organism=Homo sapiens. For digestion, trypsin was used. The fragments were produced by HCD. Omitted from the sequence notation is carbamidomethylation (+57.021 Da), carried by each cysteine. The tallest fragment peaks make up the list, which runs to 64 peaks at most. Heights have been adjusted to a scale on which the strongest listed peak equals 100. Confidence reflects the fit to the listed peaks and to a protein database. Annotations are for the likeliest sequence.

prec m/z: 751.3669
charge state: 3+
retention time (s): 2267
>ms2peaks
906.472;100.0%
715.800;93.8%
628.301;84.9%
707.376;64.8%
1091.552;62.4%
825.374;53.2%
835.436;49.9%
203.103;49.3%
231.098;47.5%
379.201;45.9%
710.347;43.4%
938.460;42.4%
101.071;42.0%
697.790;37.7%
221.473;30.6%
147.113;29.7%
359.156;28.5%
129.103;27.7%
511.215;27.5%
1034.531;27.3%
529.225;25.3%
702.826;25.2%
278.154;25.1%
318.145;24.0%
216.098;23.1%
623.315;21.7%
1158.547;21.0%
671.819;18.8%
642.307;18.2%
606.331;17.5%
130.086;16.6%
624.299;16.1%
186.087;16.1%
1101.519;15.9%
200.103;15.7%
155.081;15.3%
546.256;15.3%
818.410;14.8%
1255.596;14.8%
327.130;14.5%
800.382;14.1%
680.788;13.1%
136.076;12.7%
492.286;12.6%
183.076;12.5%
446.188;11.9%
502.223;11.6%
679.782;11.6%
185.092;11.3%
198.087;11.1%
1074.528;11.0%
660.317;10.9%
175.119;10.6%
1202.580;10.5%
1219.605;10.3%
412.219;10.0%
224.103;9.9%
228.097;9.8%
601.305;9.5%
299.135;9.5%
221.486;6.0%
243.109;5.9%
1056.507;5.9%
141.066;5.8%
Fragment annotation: {"101.07": "Q immonium", "129.10": "y1-H2O", "130.09": "y1-NH3", "147.11": "y1", "186.09": "int. QG", "198.09": "int. QS-H2O", "200.10": "int. QA", "203.10": "a2", "216.10": "int. QS", "231.10": "b2", "243.11": "int. NQ", "278.15": "y2", "359.16": "b3", "379.20": "y3", "446.19": "b4", "492.29": "y4", "529.23": "b5-H2O", "601.31": "y11-H2O²⁺", "606.33": "y5", "642.31": "b6-H2O", "660.32": "b6", "707.38": "y6", "800.38": "b8-H2O", "818.41": "y7-NH3", "835.44": "y7", "906.47": "y8", "938.46": "y18-H2O²⁺", "1034.53": "y9", "1074.53": "y10-NH3", "1091.55": "y10", "1202.58": "y11-NH3", "1219.61": "y11"}
Rank 1: TEQSTIGTTNQGQAQTNLTMK
Match probability: 99%
Modifications: none | Formula: C90H154N28O37S | Calculated mass: 2251.0750 Da | Precursor error: +1.7 ppm | Explained intensity: 56% | From protein: Bridge-like lipid transfer protein family member 1 (BLTP1, Q2LD37) | Organism: Homo sapiens | Measured neutral mass: 2251.079 Da
Probable co-eluting peptide: ASSPGYIDSPTYSR, 2+, precursor 750.85. Ions: y1 175.12, y5 623.32, y6 710.35, y7 825.37, y9 1101.52, y10 1158.55, y11 1255.60